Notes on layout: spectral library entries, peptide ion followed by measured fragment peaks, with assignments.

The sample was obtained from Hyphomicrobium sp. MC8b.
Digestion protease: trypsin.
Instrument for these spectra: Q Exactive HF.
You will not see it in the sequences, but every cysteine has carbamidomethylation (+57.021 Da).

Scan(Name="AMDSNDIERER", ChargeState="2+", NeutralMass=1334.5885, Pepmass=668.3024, mz=[104.0533, 112.0872, 127.0867, 129.1022, 147.1118, 158.0929, 175.0900, 175.1181, 203.0658, 203.0848, 214.0642, 230.6354, 247.0747, 286.1506, 303.1783, 304.1607, 317.1093, 318.1120, 335.1758, 351.6977, 359.0295, 360.0283, 400.2314, 432.1360, 443.2356, 460.2618, 500.7466, 501.2427, 509.7489, 529.2732, 558.7504, 567.2670, 572.2755, 604.2665, 659.7925, 685.3628, 702.3856, 800.3900, 914.4340, 958.4590, 959.4337, 1001.4635, 1073.4828, 1116.4918, 1133.5043, 1161.5068, 1179.4832, 1180.5050], intensity=[70, 202, 939, 71, 60, 48, 851, 549, 58, 248, 141, 72, 153, 76, 63, 128, 137, 176, 130, 742, 151, 127, 40, 64, 121, 132, 49, 127, 1000, 62, 52, 64, 239, 40, 144, 188, 64, 166, 68, 71, 59, 186, 65, 263, 182, 65, 136, 44], annotation=["M immonium", "R-NH3 immonium", "", "", "", "y1-NH3", "a2", "y1", "internal DS", "b2", "", "", "internal MD", "y2-H2O", "", "y2", "internal DSN", "b3", "", "y5²⁺", "", "", "", "internal DSND", "y3-NH3", "y3", "y8-H2O²⁺", "y8-NH3²⁺", "y8²⁺", "", "y9-NH3²⁺", "y9²⁺", "y4-NH3", "", "precursor-NH3²⁺", "y5-NH3", "y5", "y6-NH3", "y7-NH3", "", "", "y8-NH3", "", "y9-NH3", "y9", "", "", ""])
Match confidence: 99%

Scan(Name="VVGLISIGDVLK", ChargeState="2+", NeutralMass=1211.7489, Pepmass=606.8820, mz=[84.0810, 86.0969, 120.0810, 129.1025, 130.0652, 130.0862, 143.1178, 147.1127, 171.1130, 171.1490, 173.1284, 175.1181, 185.1650, 199.1439, 199.1784, 201.1232, 225.1591, 227.1743, 242.1850, 256.1655, 256.1958, 258.1434, 260.1967, 270.1804, 272.1240, 284.1966, 286.1389, 296.1981, 324.2276, 341.2540, 353.2150, 355.1583, 355.2675, 357.2134, 359.2627, 369.2489, 371.2271, 373.1738, 383.2621, 385.2071, 426.2323, 444.2456, 454.2251, 466.3069, 468.2456, 470.2985, 472.2390, 474.2888, 486.2568, 511.2512, 525.2634, 531.3133, 557.3273, 567.3143, 585.3282, 624.3369, 642.3486, 644.3958, 727.4278, 731.4290, 818.2678, 844.5134, 957.5975, 1014.6215], intensity=[42, 393, 52, 93, 24, 21, 91, 136, 61, 1000, 50, 14, 19, 437, 21, 108, 27, 23, 21, 518, 22, 16, 118, 148, 103, 86, 65, 22, 18, 151, 103, 28, 44, 61, 109, 25, 53, 98, 19, 70, 16, 44, 86, 15, 19, 16, 65, 47, 52, 17, 20, 208, 22, 54, 26, 24, 17, 116, 15, 345, 15, 242, 23, 243], annotation=["K-NH3 immonium", "L/I immonium", "", "y1-H2O", "", "y1-NH3", "internal GL-CO", "y1", "internal GL", "a2", "internal IS-CO", "", "", "b2", "internal LI-CO", "internal IS", "", "internal LI", "y2-H2O", "b3", "", "internal SIG", "y2", "internal VGL", "internal GDV", "internal GLI", "internal IGD", "", "", "y3-H2O", "", "", "", "y7-H2O²⁺", "y3", "b4", "internal GLIS", "internal SIGD", "internal VGLI", "internal IGDV", "", "", "", "", "", "y9-H2O²⁺", "", "y4", "", "", "", "y5", "", "", "", "", "", "y6", "", "y7", "", "y8", "y9", "y10"])
Match confidence: 99%

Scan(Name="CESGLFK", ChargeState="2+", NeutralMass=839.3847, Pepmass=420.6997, mz=[60.0452, 70.0657, 71.0860, 72.0814, 74.0605, 84.0450, 84.0813, 84.0870, 86.0969, 101.1077, 102.0010, 102.0553, 110.0716, 112.0869, 115.0867, 116.0167, 120.0810, 129.1022, 130.0863, 133.0430, 136.0754, 143.1175, 144.0115, 147.1127, 149.0232, 153.0659, 158.0926, 161.0376, 166.0611, 171.0751, 173.1282, 175.1187, 178.1348, 181.0607, 185.1651, 199.0534, 199.0715, 201.1231, 213.1602, 223.1549, 227.0477, 233.1639, 234.1240, 244.0748, 245.0583, 251.1504, 256.0929, 258.1447, 262.0844, 273.0529, 274.1026, 276.1696, 290.0820, 294.1809, 330.0762, 363.7081, 407.2596, 416.1252, 464.2871, 476.2671, 551.3174, 589.3514, 590.3450, 662.3564], intensity=[33, 388, 137, 312, 47, 236, 690, 31, 1000, 41, 100, 91, 409, 110, 39, 172, 669, 661, 490, 578, 149, 48, 94, 582, 110, 52, 54, 105, 110, 62, 119, 310, 38, 44, 32, 298, 92, 32, 31, 148, 113, 33, 88, 31, 35, 270, 31, 217, 264, 32, 32, 88, 78, 446, 53, 35, 34, 111, 39, 110, 184, 238, 40, 41], annotation=["S immonium", "", "", "", "", "E-H2O immonium", "K-NH3 immonium", "", "L/I immonium", "K immonium", "", "E immonium", "", "", "", "", "F immonium", "y1-H2O", "y1-NH3", "a1", "", "", "", "y1", "", "", "", "", "", "", "", "", "", "", "", "", "", "", "", "", "", "", "", "", "", "", "internal ESG-H2O", "internal SGL", "a2", "", "internal ESG", "y2-H2O", "b2", "y2", "", "", "y3", "b4-H2O", "y4", "", "y5", "", "", "y6-H2O"])
Match confidence: 99%

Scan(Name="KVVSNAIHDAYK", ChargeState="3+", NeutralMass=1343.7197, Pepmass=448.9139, mz=[101.1079, 110.0715, 129.1023, 129.1132, 130.0865, 136.0758, 147.1130, 149.0234, 158.0925, 159.1138, 167.0545, 169.1336, 171.1489, 175.1194, 183.1493, 183.1653, 187.1074, 197.1296, 199.1444, 201.1236, 202.0826, 211.1444, 226.1548, 228.1702, 253.0933, 259.1399, 273.1194, 286.1647, 296.1983, 306.1190, 307.2133, 310.1756, 317.1518, 324.1301, 341.1820, 358.2076, 359.0286, 360.0277, 361.0247, 362.0278, 363.0254, 366.1785, 372.1878, 375.2312, 381.2112, 385.2507, 395.2630, 459.1994, 474.3112, 487.1910, 496.2413, 508.2520, 511.2895, 573.3715, 582.3206, 633.2985, 638.2890, 672.4407, 709.3294, 746.3795, 769.4929, 808.3952, 817.4196, 1018.4952], intensity=[76, 396, 1000, 36, 172, 175, 165, 69, 41, 55, 24, 194, 207, 168, 191, 23, 27, 133, 84, 20, 99, 71, 36, 23, 233, 34, 120, 21, 67, 93, 74, 40, 27, 141, 19, 33, 22, 30, 132, 212, 82, 29, 73, 64, 99, 81, 66, 38, 123, 72, 102, 22, 27, 355, 23, 181, 38, 296, 28, 66, 607, 21, 32, 79], annotation=["a1", "H immonium", "y1-H2O", "", "y1-NH3", "Y immonium", "y1", "", "", "", "", "", "", "", "", "", "", "", "", "", "", "b2-NH3", "", "b2", "", "", "internal SNA", "", "", "", "", "y2", "y5²⁺", "internal HDA", "", "", "", "", "", "", "", "internal IHD", "internal VSNA", "", "y3", "", "", "", "", "internal HDAY", "y4", "", "b5-NH3", "", "b6-NH3", "y5", "", "", "", "y6", "", "", "y7", "y9"])
Match confidence: 99%

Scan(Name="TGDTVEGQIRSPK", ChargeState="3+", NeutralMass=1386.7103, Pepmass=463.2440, mz=[101.0714, 110.0714, 113.0712, 120.0804, 127.0499, 129.1024, 130.0862, 131.0814, 141.0661, 144.0652, 147.1127, 155.1176, 159.0763, 159.0907, 167.0553, 173.0563, 173.1282, 175.1192, 183.1121, 186.0874, 189.0868, 199.0714, 201.1223, 204.1339, 213.4207, 217.0808, 223.1544, 226.1551, 229.1186, 244.1658, 256.0923, 270.1441, 274.1027, 297.1197, 298.1406, 327.1644, 331.1976, 357.1391, 359.0266, 360.0280, 361.0258, 393.2346, 430.0865, 448.7522, 455.2665, 457.7559, 487.2986, 507.2892, 553.2448, 584.3163, 600.3824, 643.3521, 653.3396, 657.3696, 703.3453, 711.4110, 728.4384, 768.4279, 785.4601, 787.4401, 896.4918, 897.4885, 914.5044, 1013.5703], intensity=[121, 257, 177, 107, 68, 547, 150, 720, 168, 135, 252, 127, 646, 64, 115, 53, 617, 58, 75, 68, 169, 136, 252, 54, 66, 254, 54, 139, 146, 362, 357, 73, 457, 66, 156, 132, 135, 76, 293, 679, 185, 133, 159, 168, 55, 179, 218, 63, 70, 134, 240, 49, 59, 129, 51, 69, 67, 157, 840, 50, 126, 146, 1000, 137], annotation=["Q immonium", "", "", "", "", "y1-H2O", "y1-NH3", "a2", "b2-H2O", "", "y1", "", "b2", "", "", "internal GD", "internal TV-CO", "", "internal TV-H2O", "internal GQ", "internal DT-CO", "internal DT-H2O", "internal TV", "", "", "internal DT", "", "y2-H2O", "internal VE", "y2", "b3-H2O", "", "b3", "", "", "", "y3", "b4-H2O", "", "", "", "y7²⁺", "", "y8-H2O²⁺", "", "y8²⁺", "y4", "y9²⁺", "", "", "y5", "", "", "", "", "y6-NH3", "y6", "y7-NH3", "y7", "", "y8-H2O", "", "y8", "y9"])
Match confidence: 99%

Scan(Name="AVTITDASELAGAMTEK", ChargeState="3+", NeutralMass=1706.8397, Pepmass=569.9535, mz=[119.0493, 120.0810, 129.0658, 129.1024, 130.0861, 136.0755, 142.1225, 143.1178, 147.1124, 155.0807, 157.1335, 158.0920, 159.0773, 159.0915, 169.1329, 171.0753, 171.1124, 175.1184, 185.0908, 185.1273, 185.1656, 187.1439, 197.1292, 199.0711, 200.1029, 201.0878, 201.1241, 207.1122, 213.0860, 215.0835, 215.1386, 217.0812, 227.1368, 231.0971, 233.0945, 240.1328, 254.1478, 258.1442, 272.1595, 276.1559, 284.1247, 288.1184, 298.1749, 310.1791, 322.1855, 341.1435, 343.1440, 367.2357, 371.1531, 377.2022, 413.2010, 431.2088, 452.2205, 484.2415, 508.2430, 548.2792, 579.2831, 636.3023, 707.3402, 820.4188, 1036.4833], intensity=[56, 542, 68, 505, 240, 840, 62, 1000, 288, 61, 227, 47, 47, 47, 46, 52, 443, 233, 64, 87, 78, 795, 60, 88, 60, 47, 52, 216, 76, 89, 335, 249, 53, 58, 69, 51, 279, 203, 183, 278, 48, 100, 55, 54, 79, 51, 56, 67, 54, 399, 71, 74, 58, 60, 247, 77, 175, 684, 590, 169, 54], annotation=["", "", "internal AG", "y1-H2O", "y1-NH3", "", "", "a2", "y1", "", "internal LA-CO", "", "internal AS", "", "", "", "b2", "", "", "internal LA", "", "internal TI-CO", "internal TI-H2O", "internal TD-H2O", "internal AGA", "", "internal VT", "", "internal TE-H2O", "internal MT-H2O", "internal TI", "internal TD", "", "internal TE", "internal MT", "", "b3-H2O", "y2-H2O", "b3", "y2", "", "internal TDA", "", "", "", "", "", "b4-H2O", "", "y3", "", "", "", "", "y4", "", "y5", "y6", "y7", "y8", "y10"])
Match confidence: 99%